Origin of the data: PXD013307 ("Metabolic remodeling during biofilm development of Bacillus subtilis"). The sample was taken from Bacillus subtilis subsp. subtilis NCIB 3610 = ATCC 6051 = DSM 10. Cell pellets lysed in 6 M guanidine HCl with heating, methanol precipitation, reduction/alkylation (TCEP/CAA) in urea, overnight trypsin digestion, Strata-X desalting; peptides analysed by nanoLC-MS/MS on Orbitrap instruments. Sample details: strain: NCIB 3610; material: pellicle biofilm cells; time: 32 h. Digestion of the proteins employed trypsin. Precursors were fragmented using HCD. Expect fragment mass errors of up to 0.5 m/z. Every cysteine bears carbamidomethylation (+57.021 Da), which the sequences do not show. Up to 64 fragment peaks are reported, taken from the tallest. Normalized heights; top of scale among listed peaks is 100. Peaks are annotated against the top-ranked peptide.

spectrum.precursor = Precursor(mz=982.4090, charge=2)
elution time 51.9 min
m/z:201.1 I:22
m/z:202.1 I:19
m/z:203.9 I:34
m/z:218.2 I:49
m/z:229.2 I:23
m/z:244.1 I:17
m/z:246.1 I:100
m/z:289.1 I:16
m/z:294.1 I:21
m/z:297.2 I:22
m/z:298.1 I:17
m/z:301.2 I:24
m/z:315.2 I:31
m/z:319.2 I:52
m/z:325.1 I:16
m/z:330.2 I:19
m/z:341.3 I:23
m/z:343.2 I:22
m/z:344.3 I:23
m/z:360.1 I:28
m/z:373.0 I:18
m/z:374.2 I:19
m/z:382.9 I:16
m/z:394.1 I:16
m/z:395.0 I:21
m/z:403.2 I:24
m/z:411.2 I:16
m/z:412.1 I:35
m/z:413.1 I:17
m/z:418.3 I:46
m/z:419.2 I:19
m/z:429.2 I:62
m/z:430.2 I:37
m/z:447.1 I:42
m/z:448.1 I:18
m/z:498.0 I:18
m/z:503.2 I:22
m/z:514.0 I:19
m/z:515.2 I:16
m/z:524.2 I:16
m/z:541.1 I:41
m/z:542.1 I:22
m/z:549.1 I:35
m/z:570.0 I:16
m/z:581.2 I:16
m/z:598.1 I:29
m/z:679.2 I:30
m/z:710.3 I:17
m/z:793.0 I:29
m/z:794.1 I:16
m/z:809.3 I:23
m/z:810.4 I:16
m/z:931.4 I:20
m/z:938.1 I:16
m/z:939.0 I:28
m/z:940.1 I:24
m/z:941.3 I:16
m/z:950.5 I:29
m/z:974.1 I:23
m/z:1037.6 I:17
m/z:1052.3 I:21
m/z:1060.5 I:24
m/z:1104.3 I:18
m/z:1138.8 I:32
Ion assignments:
- y2, 203.9
- y3, 319.2
- y4, 418.3
- y5, 549.1
- b2, 246.1
- b3, 360.1
- b4, 447.1
- b4-H2O, 429.2
- a2, 218.2
Rank 1: NMNSIADDYFDEMVN[Deamidated]GK
ID confidence: 0.95
Modifications: deamidation on N15 | Elemental formula: C82H122N20O32S2 | Precursor mass error: +3.0 ppm | From protein: Alkaline phosphatase 3 (phoB, P19405) | Residues: 167-183